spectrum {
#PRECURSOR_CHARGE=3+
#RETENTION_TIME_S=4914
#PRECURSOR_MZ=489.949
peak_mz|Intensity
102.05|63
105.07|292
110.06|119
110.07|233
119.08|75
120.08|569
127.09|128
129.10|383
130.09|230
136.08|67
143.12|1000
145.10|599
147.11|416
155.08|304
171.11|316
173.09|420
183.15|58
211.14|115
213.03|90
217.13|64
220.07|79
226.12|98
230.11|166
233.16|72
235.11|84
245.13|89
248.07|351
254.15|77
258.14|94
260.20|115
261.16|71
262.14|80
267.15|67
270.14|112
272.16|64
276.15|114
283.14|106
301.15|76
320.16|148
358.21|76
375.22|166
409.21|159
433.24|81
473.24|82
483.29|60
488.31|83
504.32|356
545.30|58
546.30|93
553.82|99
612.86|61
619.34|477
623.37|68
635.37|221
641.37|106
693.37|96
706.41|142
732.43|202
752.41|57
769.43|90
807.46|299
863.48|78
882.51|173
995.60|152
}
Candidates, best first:
* ATATQLLQHPFIK [confident]
Modifications: none
Calculated monoisotopic mass: 1466.8245 Da
Cleavages seen: 9 of 12
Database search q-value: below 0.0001
Measured neutral mass: 1466.825 Da
Peaks accounted for: 147.11 (y1+) | 260.20 (y2+) | 504.32 (y4+) | 641.37 (y5+) | 769.43 (y6+) | 882.51 (y7+) | 995.60 (y8+) | 612.86 (y10++) | 173.09 (b2+) | 473.24 (b5+) | 129.10 (y1-H2O+) | 130.09 (y1-NH3+) | 752.41 (y6-NH3+) | 553.82 (y9-NH3++) | 155.08 (b2-H2O+) | 226.12 (b3-H2O+) | 145.10 (a2+) | 283.14 (internal-ATQ-H2O) | 301.15 (internal-ATQ) | 358.21 (internal-PFI) | 483.29 (internal-QLLQ) | 110.07 (Imm-H) | 120.08 (Imm-F)

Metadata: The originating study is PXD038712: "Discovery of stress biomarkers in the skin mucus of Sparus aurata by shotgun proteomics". Derived from Sparus aurata. Sample conditions: material: skin mucus; treatment: hypoxia. The digesting enzyme was trypsin. MS instrument: Q Exactive.